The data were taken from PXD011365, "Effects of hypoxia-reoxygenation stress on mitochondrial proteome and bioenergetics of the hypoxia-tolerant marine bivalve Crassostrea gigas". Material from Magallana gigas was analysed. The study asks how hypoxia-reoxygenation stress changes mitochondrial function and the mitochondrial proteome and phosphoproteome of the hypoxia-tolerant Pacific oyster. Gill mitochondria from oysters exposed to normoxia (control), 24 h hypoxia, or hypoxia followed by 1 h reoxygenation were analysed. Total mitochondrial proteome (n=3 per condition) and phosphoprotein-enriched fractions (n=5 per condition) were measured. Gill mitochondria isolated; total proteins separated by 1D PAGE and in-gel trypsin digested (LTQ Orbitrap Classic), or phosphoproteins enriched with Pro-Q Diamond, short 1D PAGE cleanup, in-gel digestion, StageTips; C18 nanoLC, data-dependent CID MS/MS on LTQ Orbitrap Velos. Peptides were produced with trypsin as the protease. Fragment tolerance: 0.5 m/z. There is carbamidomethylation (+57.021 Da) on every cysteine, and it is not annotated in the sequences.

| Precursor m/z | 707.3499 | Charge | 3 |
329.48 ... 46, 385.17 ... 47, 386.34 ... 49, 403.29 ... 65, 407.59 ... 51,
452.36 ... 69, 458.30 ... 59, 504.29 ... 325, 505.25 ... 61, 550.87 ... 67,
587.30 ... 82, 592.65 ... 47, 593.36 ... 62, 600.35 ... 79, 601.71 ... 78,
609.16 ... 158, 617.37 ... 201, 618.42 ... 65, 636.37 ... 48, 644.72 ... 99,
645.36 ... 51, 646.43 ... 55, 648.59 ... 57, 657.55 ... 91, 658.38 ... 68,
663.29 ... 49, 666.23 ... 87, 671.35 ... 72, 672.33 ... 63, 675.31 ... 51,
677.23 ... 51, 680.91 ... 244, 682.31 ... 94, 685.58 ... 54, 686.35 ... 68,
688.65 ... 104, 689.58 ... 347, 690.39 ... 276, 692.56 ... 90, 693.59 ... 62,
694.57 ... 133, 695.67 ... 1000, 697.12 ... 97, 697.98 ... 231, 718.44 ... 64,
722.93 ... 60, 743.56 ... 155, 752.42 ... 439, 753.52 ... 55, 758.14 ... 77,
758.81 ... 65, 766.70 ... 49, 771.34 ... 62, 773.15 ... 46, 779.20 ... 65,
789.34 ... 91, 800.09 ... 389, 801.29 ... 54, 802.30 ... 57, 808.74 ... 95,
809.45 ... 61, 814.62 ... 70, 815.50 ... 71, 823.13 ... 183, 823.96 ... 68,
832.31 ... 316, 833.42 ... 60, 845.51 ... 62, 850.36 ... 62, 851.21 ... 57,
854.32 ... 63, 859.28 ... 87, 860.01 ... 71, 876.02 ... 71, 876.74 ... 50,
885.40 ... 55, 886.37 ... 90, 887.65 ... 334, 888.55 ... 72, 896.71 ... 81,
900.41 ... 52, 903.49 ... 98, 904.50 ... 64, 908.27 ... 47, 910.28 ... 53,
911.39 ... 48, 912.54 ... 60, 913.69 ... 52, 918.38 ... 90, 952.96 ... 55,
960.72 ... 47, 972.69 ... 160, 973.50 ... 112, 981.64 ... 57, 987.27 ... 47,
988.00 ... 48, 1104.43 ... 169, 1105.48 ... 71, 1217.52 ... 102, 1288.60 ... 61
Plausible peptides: {"GTGLEEAMEWLANTLTQQK": "99%"}
PTMs: none; Chemical formula: C91H146N24O32S; Backbone bonds with an ion: 13 of 18; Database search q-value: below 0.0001; Measured neutral mass: 2119.028 Da; Residues the ladder does not order: G1-G3, A7-M8, Q17-K19
Peak annotations:
- b14²⁺, 752.42
- b15-H2O²⁺, 800.09
- y15-H2O²⁺, 887.65
- y4, 504.29
- y7 or y14²⁺, 832.31
- y5, 617.37
- y14-H2O²⁺, 823.13
- b10, 1104.43
- y17-H2O²⁺, 972.69
- b11²⁺, 609.16
- b14-H2O²⁺, 743.56
- b11, 1217.52
- b12²⁺, 644.72
- y8, 903.49
- b15²⁺, 808.74
- y11-H2O²⁺, 657.55
- b8, 789.34
- y8-NH3, 886.37
- b9, 918.38
- b16²⁺, 859.28
- y11²⁺, 666.23
- b6, 587.30
- y15²⁺, 896.71
- b10 isotope, 1105.48
- y3, 403.29
- y5 isotope, 618.42
- y6, 718.44
- y8 isotope, 904.50
- b8-H2O, 771.34
- y4 isotope, 505.25
- b12, 1288.60
- b5, 458.30
- y16²⁺, 952.96
- b9-H2O, 900.41
- y3-H2O, 385.17